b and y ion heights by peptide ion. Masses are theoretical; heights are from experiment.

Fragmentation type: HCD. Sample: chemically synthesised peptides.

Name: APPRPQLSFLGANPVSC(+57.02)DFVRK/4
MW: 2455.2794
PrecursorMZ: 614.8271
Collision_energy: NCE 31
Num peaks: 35
147.113 22 y1
169.097 52 b2
303.214 6 y2
324.185 3 b6(2+)
380.727 6 b7(2+)
412.708 4 y6(2+)
424.243 8 b8(2+)
456.224 10 y7(2+)
497.777 9 b9(2+)
505.758 3 y8(2+)
519.304 3 b5
549.351 9 y4
554.284 62 y9(2+)
582.830 23 b11(2+)
611.306 32 y10(2+)
618.348 6 b12(2+)
646.824 7 y11(2+)
664.378 8 y5
675.335 64 y12(2+)
731.877 31 y13(2+)
760.446 18 b7
763.404 100 y20(3+)
795.755 9 y21(3+)
805.411 13 y14(2+)
816.946 5 b16(2+)
824.408 13 y6
847.478 9 b8
848.927 8 y15(2+)
905.469 5 y16(2+)
911.440 66 y7
994.547 12 b9
1010.509 10 y8
1107.562 37 y9
1221.604 6 y10
1349.663 4 y12

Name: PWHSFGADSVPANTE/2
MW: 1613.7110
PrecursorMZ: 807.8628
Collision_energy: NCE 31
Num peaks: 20
148.060 7 y1
249.108 24 y2
284.139 9 b2
363.151 13 y3
421.198 18 b3
434.188 3 y4
449.696 2 b8(2+)
493.212 4 b9(2+)
508.230 8 b4
531.241 100 y5
542.746 2 b10(2+)
630.309 2 y6
655.299 6 b5
712.320 5 b6
783.357 15 b7
898.384 12 b8
985.416 16 b9
1084.485 35 b10
1252.575 5 b12
1366.617 2 b13

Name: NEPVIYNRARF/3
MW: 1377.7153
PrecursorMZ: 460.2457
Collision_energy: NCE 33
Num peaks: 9
166.086 2 y1
244.093 8 b2
332.188 1 y5(2+)
393.224 1 y3
413.720 10 y6(2+)
470.262 35 y7(2+)
519.796 39 y8(2+)
568.322 100 y9(2+)
632.844 2 y10(2+)

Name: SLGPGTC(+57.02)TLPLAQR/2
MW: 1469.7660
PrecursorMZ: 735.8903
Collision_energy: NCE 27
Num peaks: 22
175.119 4 y1
201.123 4 b2
258.145 4 b3
303.178 5 y2
374.215 6 y3
412.219 1 b5
487.299 1 y4
513.267 3 b6
530.284 1 y9(2+)
584.352 53 y5
607.322 83 y11(2+)
635.832 100 y12(2+)
673.297 2 b7
692.374 2 y13(2+)
697.436 10 y6
798.483 15 y7
887.429 3 b9
958.514 19 y8
1059.562 5 y9
1116.583 6 y10
1213.636 4 y11
1270.657 5 y12

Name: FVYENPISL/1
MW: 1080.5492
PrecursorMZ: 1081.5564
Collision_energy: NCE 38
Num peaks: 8
132.102 3 y1
247.144 100 b2
332.218 4 y3
410.207 29 b3
429.271 26 y4
539.250 16 b4
653.293 5 b5
750.346 4 b6

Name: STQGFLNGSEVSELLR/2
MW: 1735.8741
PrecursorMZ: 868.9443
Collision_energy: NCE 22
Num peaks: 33
175.119 21 y1
189.087 6 b2
288.203 17 y2
317.146 9 b3
374.167 21 b4
401.287 16 y3
521.235 35 b5
530.330 10 y4
608.830 2 y11(2+)
617.362 45 y5
634.320 30 b6
682.364 3 y12(2+)
710.875 4 y13(2+)
716.430 21 y6
748.362 19 b7
774.904 67 y14(2+)
805.384 7 b8
825.428 6 y15(2+)
845.473 21 y7
892.416 3 b9
932.505 20 y8
989.526 79 y9
1021.458 5 b10
1103.569 100 y10
1120.527 9 b11
1207.559 2 b12
1216.653 71 y11
1336.602 2 b13
1363.722 14 y12
1420.743 36 y13
1449.686 3 b14
1548.802 2 y14
1562.770 4 b15

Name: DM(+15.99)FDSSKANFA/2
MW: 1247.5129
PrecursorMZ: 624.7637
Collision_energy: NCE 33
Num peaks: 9
237.123 19 y2
263.070 100 b2
525.165 7 b4
550.298 12 y5
724.362 15 y7
839.389 20 y8
898.361 11 b8
986.458 20 y9
1012.404 8 b9

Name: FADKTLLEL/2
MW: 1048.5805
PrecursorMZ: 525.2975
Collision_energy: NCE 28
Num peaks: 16
132.102 100 y1
219.113 41 b2
261.145 23 y2
334.140 8 b3
338.687 3 b6(2+)
374.229 7 y3
395.229 10 b7(2+)
459.750 15 b8(2+)
462.235 10 b4
563.282 11 b5
676.366 52 b6
716.455 7 y6
789.451 80 b7
831.482 48 y7
902.519 23 y8
918.493 48 b8

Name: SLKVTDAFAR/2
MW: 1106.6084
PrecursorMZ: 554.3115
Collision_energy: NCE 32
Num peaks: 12
175.119 15 y1
201.123 7 b2
246.156 2 y2
329.218 5 b3
393.224 3 y3
428.287 21 b4
454.253 39 y8(2+)
464.262 34 y4
579.289 13 y5
680.336 100 y6
779.405 100 y7
907.500 32 y8

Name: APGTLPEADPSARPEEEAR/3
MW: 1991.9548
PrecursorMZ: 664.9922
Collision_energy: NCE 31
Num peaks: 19
169.097 5 b2
175.119 4 y1
226.119 3 b3
246.156 7 y2
327.166 6 b4
375.199 2 y3
440.250 7 b5
504.241 2 y4
571.283 100 y10(2+)
628.797 1 y11(2+)
664.315 6 y12(2+)
728.837 4 y13(2+)
730.337 4 y6
777.363 92 y14(2+)
833.905 12 y15(2+)
852.410 4 b9
884.429 4 y16(2+)
912.940 14 y17(2+)
961.466 2 y18(2+)

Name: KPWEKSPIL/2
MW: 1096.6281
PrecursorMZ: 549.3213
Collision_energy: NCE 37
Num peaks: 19
132.102 40 y1
226.155 59 b2
245.186 19 y2
342.239 52 y3
378.706 10 b6(2+)
412.234 38 b3
427.232 100 b7(2+)
429.271 28 y4
483.774 26 b8(2+)
485.274 26 y8(2+)
541.277 95 b4
557.366 19 y5
669.372 59 b5
686.408 29 y6
756.404 69 b6
853.457 5 b7
872.488 21 y7
966.541 10 b8
969.540 21 y8

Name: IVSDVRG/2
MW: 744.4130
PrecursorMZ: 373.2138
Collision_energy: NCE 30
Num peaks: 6
213.160 13 b2
232.140 2 y2
331.209 100 y3
446.236 5 y4
533.268 99 y5
632.336 35 y6